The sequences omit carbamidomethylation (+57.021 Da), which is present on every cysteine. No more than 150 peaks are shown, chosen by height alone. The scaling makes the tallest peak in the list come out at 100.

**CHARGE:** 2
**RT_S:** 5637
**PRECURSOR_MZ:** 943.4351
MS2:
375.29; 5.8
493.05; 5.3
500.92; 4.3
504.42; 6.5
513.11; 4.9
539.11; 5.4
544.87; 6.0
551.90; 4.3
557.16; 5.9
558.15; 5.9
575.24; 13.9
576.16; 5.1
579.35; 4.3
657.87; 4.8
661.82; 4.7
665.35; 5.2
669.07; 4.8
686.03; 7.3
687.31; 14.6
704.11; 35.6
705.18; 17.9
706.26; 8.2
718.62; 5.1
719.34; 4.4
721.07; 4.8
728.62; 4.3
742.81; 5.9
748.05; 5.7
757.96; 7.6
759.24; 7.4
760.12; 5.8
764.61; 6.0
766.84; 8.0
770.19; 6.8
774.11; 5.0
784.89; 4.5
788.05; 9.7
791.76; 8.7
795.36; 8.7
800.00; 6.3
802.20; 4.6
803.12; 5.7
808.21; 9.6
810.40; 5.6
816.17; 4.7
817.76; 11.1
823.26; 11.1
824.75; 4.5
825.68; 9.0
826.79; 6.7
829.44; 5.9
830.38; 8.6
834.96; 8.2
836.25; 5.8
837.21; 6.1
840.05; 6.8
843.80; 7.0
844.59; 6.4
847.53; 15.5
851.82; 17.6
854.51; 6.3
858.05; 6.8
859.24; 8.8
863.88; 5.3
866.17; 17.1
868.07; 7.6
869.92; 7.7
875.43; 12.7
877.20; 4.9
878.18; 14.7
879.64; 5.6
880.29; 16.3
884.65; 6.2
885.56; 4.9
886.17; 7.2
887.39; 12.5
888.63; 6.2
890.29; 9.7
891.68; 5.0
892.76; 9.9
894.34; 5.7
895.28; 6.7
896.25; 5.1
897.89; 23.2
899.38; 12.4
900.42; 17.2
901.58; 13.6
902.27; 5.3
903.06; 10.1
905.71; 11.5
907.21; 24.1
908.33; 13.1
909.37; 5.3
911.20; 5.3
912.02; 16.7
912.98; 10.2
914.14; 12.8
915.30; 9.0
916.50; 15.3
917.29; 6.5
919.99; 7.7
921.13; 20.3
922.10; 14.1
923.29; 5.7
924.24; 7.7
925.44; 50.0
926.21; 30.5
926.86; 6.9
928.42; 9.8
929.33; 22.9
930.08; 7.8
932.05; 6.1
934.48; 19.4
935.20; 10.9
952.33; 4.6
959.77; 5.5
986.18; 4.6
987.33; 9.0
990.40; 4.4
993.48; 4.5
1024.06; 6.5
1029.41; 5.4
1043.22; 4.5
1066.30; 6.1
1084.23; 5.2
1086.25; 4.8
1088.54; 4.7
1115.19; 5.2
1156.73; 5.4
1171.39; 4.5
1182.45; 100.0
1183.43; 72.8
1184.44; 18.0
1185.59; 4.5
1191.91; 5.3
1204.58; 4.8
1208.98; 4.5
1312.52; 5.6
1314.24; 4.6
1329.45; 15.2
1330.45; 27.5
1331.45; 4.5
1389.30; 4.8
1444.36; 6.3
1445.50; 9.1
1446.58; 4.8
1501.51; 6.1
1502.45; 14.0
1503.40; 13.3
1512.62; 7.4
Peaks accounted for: b_6-H2O 539.11, y_5-NH3 558.15, y_5 575.24, y_5 iso1 576.16, b_7 704.11, b_7 iso1 705.18, y_7 823.26, b_9 916.50, parent-H2O++ 934.48, y_8-H2O 952.33, y_10 1182.45, y_10 iso1 1183.43, y_11-NH3 1312.52, y_11 1329.45, y_13 1501.51
Proposed sequence: GVDLGDFP(ox)VM(ox)TFAEAER
Probability correct: 0.90
Modified residues: oxidation on P8 and oxidation on M10; Monoisotopic mass: 1884.8564 Da; Mass error: -0.4 ppm; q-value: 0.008; Order taken from the database: G1-L4, G5-D6, P8-V9, T11-F12, A13-R17

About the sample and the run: The sample originates from Escherichia coli. Experimental condition: method: C18 nanoLC, Orbitrap Fusion Lumos, positive mode, DDA CID. Enzyme: trypsin. Ion dissociation was performed by CID. Expect fragment mass errors of up to 0.5 m/z.